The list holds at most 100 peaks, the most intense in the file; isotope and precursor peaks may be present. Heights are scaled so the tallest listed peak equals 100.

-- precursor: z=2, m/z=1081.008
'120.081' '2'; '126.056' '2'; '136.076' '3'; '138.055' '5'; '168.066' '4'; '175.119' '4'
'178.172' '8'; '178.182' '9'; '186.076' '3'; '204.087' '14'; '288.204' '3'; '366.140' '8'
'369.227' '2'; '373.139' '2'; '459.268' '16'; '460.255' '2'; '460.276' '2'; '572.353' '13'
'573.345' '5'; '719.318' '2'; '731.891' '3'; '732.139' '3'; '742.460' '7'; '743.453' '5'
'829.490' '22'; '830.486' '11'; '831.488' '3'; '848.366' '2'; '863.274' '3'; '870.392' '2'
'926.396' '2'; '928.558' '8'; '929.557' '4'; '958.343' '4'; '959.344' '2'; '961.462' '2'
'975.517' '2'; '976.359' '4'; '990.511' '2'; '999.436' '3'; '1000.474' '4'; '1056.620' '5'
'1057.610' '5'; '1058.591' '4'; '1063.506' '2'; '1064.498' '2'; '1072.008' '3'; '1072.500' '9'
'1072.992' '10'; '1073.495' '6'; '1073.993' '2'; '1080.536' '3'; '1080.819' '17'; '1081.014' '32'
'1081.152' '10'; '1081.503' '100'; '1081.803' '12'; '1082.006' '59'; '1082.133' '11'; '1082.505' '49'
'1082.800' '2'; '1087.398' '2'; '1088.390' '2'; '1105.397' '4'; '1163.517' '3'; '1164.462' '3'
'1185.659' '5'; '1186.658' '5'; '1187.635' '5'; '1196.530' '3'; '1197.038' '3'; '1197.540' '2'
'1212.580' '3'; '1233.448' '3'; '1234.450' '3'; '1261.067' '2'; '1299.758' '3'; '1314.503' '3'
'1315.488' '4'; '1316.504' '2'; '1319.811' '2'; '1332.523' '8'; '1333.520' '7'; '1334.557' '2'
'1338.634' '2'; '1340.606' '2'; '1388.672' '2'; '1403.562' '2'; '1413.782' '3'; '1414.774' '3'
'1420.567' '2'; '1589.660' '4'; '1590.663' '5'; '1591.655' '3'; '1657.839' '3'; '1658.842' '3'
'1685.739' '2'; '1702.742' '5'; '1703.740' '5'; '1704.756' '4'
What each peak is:
| m/z | ion |
|---|---|
| 175.119 | y1+ |
| 288.204 | y2+ |
| 373.139 | b3+ |
| 459.268 | y4+ |
| 460.276 | y4+ M+1 |
| 572.353 | y5+ |
| 742.460 | y7+ |
| 829.490 | y8+ |
| 830.486 | y8+ M+1 |
| 831.488 | y8+ M+2 |
| 863.274 | b7+ |
| 928.558 | y9+ |
| 929.557 | y9+ M+1 |
| 958.343 | b8-H2O+ |
| 959.344 | b8-H2O+ M+1 |
| 976.359 | b8+ |
| 1056.620 | y10+ |
| 1072.008 | p-H2O++ |
| 1072.500 | p-NH3++ |
| 1081.014 | p++ |
| 1087.398 | b9-H2O+ |
| 1105.397 | b9+ |
| 1185.659 | y11+ |
| 1186.658 | y11+ M+1 |
| 1233.448 | b10+ |
| 1234.450 | b10+ M+1 |
| 1314.503 | b11-H2O+ |
| 1315.488 | b11-NH3+ |
| 1332.523 | b11+ |
| 1333.520 | b11+ M+1 |
| 1413.782 | y13+ |
| 1414.774 | y13+ M+1 |
| 1589.660 | b14+ |
| 1590.663 | b14+ M+1 |
| 1591.655 | b14+ M+2 |
| 1657.839 | y15+ |
| 1658.842 | y15+ M+1 |
| 1685.739 | b15-NH3+ |
| 1702.742 | b15+ |
| 1703.740 | b15+ M+1 |
| 1704.756 | b15+ M+2 |
Plausible peptides: {"ENEMDEN[+0.9840]LEQVSGIIGNLR": "99%"}
Elemental formula: C88H145N25O36S
Explained intensity: 35%
Precursor neutral mass: 2160.001 Da

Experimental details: The sample: organism: Mus musculus; material: brain; treatment: sialidase. The proteins had been digested by trypsin. These are HCD spectra acquired on Orbitrap Fusion Lumos.